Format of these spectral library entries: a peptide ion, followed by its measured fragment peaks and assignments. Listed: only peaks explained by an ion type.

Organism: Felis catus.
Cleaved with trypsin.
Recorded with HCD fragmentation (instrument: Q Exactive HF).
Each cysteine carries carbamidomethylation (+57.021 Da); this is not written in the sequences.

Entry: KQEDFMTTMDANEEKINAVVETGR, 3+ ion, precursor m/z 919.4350
158.09 -> 0.135 (y1-NH3+), 175.12 -> 0.454 (y1+), 186.09 -> 0.206 (internal-AN), 201.12 -> 0.166 (internal-VE-CO), 216.10 -> 0.225 (internal-NE-CO), 226.08 -> 0.132 (internal-NE-H2O), 229.12 -> 0.154 (internal-VE), 239.15 -> 0.163 (b2-H2O+),
240.13 -> 0.407 (b2-NH3+), 244.09 -> 0.136 (internal-NE), 258.11 -> 0.142 (internal-QE), 333.19 -> 0.396 (y3+), 392.14 -> 0.152 (internal-EDF), 462.23 -> 0.276 (y4+), 501.22 -> 0.287 (b4+), 561.30 -> 0.406 (y5+),
648.30 -> 0.143 (b5+), 660.37 -> 0.289 (y6+), 731.41 -> 0.325 (y7+), 765.40 -> 0.123 (y14++), 845.45 -> 1.000 (y8+), 880.39 -> 0.166 (b7+), 958.53 -> 0.797 (y9+), 1086.63 -> 0.351 (y10+),
1128.54 -> 0.135 (y20++), 1215.67 -> 0.270 (y11+), 1344.71 -> 0.147 (y12+), 1458.75 -> 0.166 (y13+), 1529.79 -> 0.157 (y14+), 1644.82 -> 0.164 (y15+), 1775.85 -> 0.123 (y16+)
How sure: high

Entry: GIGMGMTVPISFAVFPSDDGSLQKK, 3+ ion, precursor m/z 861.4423
183.15 -> 0.529 (internal-PI-CO), 185.09 -> 0.079 (internal-PS), 189.07 -> 0.124 (internal-GM), 201.12 -> 0.160 (internal-TV), 207.11 -> 0.080 (internal-SF-CO), 211.14 -> 0.372 (internal-PI), 228.13 -> 0.620 (b3+), 235.11 -> 0.095 (internal-SF),
246.09 -> 0.179 (internal-GMG), 272.11 -> 0.208 (internal-GMT-H2O), 275.21 -> 0.112 (y2+), 280.17 -> 0.206 (internal-TVP-H2O), 290.12 -> 0.152 (internal-GMT), 298.18 -> 0.242 (internal-TVP), 306.15 -> 0.141 (internal-SFA), 405.21 -> 0.088 (internal-SFAV),
415.15 -> 0.095 (internal-PSDD), 516.28 -> 0.286 (internal-PISFA), 537.77 -> 0.202 (y10++), 611.31 -> 0.076 (y11++), 615.35 -> 0.171 (internal-PISFAV), 660.41 -> 0.323 (y6+), 729.34 -> 0.152 (b8-H2O+), 747.35 -> 0.086 (b8+),
775.44 -> 0.160 (y7+), 813.42 -> 0.085 (y15++), 918.48 -> 0.104 (y17++), 977.48 -> 0.106 (y9+), 1026.51 -> 0.078 (b11-H2O+), 1056.53 -> 0.102 (y10-H2O+), 1074.55 -> 1.000 (y10+), 1221.61 -> 0.522 (y11+),
1320.69 -> 0.192 (y12+), 1391.73 -> 0.150 (y13+), 1538.78 -> 0.103 (y14+), 1625.82 -> 0.112 (y15+), 1835.97 -> 0.194 (y17+)
How sure: high

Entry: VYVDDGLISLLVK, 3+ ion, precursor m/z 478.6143
129.10 -> 0.280 (y1-H2O+), 130.09 -> 0.198 (y1-NH3+), 136.08 -> 1.000 (immonium Y), 147.11 -> 0.522 (y1+), 173.13 -> 0.390 (internal-IS-CO), 183.11 -> 0.028 (internal-IS-H2O), 185.16 -> 0.135 (internal-LV-CO), 187.11 -> 0.063 (internal-VD-CO),
199.18 -> 0.098 (internal-LI-CO), 201.12 -> 0.701 (internal-IS), 213.16 -> 0.081 (internal-LV), 215.10 -> 0.062 (internal-VD), 227.18 -> 0.120 (internal-LI), 228.17 -> 0.082 (y2-H2O+), 231.06 -> 0.072 (internal-DD), 235.14 -> 0.662 (a2+),
246.18 -> 0.549 (y2+), 263.14 -> 0.367 (b2+), 286.14 -> 0.178 (internal-DGL), 288.08 -> 0.316 (internal-DDG), 296.20 -> 0.308 (internal-LIS-H2O), 314.21 -> 0.841 (internal-LIS), 330.13 -> 0.044 (internal-VDD), 359.27 -> 0.320 (y3+),
378.17 -> 0.126 (internal-YVD), 387.15 -> 0.268 (internal-VDDG), 401.17 -> 0.177 (internal-DDGL), 413.28 -> 0.132 (y8-NH3++), 427.29 -> 0.107 (internal-LISL), 472.35 -> 0.157 (y4+), 493.19 -> 0.053 (internal-YVDD), 559.38 -> 0.840 (y5+),
649.28 -> 0.068 (b6+), 672.47 -> 0.357 (y6+)
How sure: high

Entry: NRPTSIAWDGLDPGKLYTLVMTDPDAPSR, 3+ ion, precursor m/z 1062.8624
155.08 -> 0.069 (internal-PG), 157.10 -> 0.196 (internal-PS-CO), 159.09 -> 0.082 (immonium W), 175.12 -> 0.162 (y1+), 185.09 -> 0.065 (internal-PS), 185.13 -> 0.052 (internal-IA), 186.12 -> 0.127 (internal-GK), 201.12 -> 0.051 (internal-SI),
205.10 -> 0.178 (internal-MT-CO), 213.09 -> 0.071 (internal-DP), 233.10 -> 0.113 (internal-MT), 254.12 -> 0.114 (b2-NH3+), 271.15 -> 0.102 (b2+), 283.18 -> 0.389 (internal-PGK), 342.18 -> 0.076 (y3-NH3+), 359.21 -> 0.094 (y3+),
396.26 -> 0.169 (internal-PGKL), 430.24 -> 0.875 (y4+), 559.33 -> 0.076 (internal-PGKLY), 642.32 -> 1.000 (y6+), 669.37 -> 0.082 (b6+), 740.41 -> 0.102 (b7+), 858.40 -> 0.084 (y8+), 861.46 -> 0.063 (b16++),
926.48 -> 0.086 (b8+), 989.44 -> 0.184 (y9+), 1041.51 -> 0.294 (b9+), 1088.51 -> 0.184 (y10+), 1098.53 -> 0.073 (b10+), 1183.62 -> 0.102 (a11+), 1201.59 -> 0.129 (y11+), 1211.62 -> 0.089 (b11+),
1302.64 -> 0.189 (y12+), 1326.65 -> 0.912 (b12+), 1465.70 -> 0.216 (y13+), 1480.73 -> 0.067 (b14+), 1497.75 -> 0.058 (b28-H2O++), 1578.79 -> 0.119 (y14+)
How sure: high